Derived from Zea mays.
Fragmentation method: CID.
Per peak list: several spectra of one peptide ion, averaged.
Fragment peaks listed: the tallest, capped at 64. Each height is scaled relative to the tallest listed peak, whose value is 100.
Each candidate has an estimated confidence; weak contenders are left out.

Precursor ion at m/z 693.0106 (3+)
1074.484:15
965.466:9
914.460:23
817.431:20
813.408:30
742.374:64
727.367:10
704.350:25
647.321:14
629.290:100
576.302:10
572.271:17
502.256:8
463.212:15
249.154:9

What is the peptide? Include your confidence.
YIDALAGLWC(+57.02)TALGGNEPR [99%]

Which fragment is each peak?
249.154 -> a2, 463.212 -> b4, 572.271 -> y5, 629.290 -> y6, 704.350 -> b7, 742.374 -> y7, 813.408 -> y8, 817.431 -> b8, 914.460 -> y9, 1074.484 -> y10

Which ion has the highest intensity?
For m/z 629.290, the assignment is y6: the last 6 residues (GGNEPR), charge 1+.